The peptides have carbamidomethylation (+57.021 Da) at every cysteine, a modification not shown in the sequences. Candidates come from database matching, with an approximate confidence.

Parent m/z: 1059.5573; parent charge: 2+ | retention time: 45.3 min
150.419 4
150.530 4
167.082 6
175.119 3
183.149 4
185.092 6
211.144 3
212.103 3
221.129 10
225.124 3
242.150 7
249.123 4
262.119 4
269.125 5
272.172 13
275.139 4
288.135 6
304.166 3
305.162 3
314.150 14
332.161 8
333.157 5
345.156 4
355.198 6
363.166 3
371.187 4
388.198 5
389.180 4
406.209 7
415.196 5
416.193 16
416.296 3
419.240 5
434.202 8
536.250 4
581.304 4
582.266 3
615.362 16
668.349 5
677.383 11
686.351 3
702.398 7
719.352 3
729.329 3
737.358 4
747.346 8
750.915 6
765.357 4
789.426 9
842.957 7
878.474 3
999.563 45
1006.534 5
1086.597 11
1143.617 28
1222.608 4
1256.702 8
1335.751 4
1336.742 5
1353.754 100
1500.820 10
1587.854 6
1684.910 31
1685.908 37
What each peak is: 175.12 = y1; 272.17 = y2; 419.24 = y3; 615.36 = y5; 702.40 = y6; 789.43 = y7; 999.56 = y9; 1086.60 = y10; 1143.62 = y11; 1256.70 = y12; 1353.75 = y13; 677.38 = y13++; 1500.82 = y14; 750.92 = y14++; 1587.85 = y15; 1684.91 = y16; 842.96 = y16++; 878.47 = y17++; 249.12 = b2; 363.17 = b4; 434.20 = b5; 765.36 = b8; 1335.75 = y13-H2O; 288.14 = b3-H2O; 345.16 = b4-H2O; 416.19 = b5-H2O; 747.35 = b8-H2O; 221.13 = a2; 406.21 = a5; 737.36 = a8; 167.08 = internal PS-H2O; 183.15 = internal PL-CO; 185.09 = internal PS; 211.14 = internal PL; 262.12 = internal FGG; 314.15 = internal PSF-H2O; 332.16 = internal PSF; 333.16 = internal FGGA; 355.20 = internal PLGS; 1685.91 = y16 13C
First choice: TFGGAPSFPLGSPLSSPVFPR 0.99
Chemical formula: C100H148N24O27; Intensity explained: 84%; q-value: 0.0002; Measured neutral mass: 2117.100 Da

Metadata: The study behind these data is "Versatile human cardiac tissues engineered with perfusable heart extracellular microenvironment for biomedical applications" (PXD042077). The origin of the sample is Sus scrofa domesticus. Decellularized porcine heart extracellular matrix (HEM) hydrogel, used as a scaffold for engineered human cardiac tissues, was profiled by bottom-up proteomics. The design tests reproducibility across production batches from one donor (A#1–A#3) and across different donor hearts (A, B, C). Sample conditions: material: decellularized heart extracellular matrix hydrogel. Digestion: trypsin. Instrument and fragmentation method: Q Exactive HF, HCD.